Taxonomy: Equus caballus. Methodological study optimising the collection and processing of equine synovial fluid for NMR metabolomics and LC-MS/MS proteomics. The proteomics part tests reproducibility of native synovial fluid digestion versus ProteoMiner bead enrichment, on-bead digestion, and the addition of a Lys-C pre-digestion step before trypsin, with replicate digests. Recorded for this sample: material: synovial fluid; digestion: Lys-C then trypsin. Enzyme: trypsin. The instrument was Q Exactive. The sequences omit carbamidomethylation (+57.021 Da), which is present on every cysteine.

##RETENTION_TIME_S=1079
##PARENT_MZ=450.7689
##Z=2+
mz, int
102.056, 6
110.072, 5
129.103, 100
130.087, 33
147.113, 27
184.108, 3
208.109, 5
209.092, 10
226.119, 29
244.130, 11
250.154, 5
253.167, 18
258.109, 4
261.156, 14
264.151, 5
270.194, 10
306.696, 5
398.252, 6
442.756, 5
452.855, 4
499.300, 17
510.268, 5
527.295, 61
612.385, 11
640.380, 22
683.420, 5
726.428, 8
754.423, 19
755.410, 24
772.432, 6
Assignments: 147.113 = y1 | 261.156 = y2 | 270.194 = b2 | 398.252 = b3 | 527.295 = b4 | 264.151 = b4^2 | 640.380 = b5 | 754.423 = b6 | 129.103 = y1-H2O | 130.087 = y1-NH3 | 244.130 = y2-NH3 | 253.167 = b2-NH3 | 510.268 = b4-NH3 | 499.300 = a4 | 612.385 = a5 | 726.428 = a6 | 258.109 = internal-QE | 102.056 = immonium E
Candidates, best first:
#1 LRQELNK: secure, 98%
Mods: none; Intensity explained: 78%; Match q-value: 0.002; Protein: Apolipoprotein A-I (APOA1, A0A9L0RR06); Position in protein: 105-111; Species: Equus caballus; Neutral mass: 899.523 Da; Peptide ends: one end was not made by the enzyme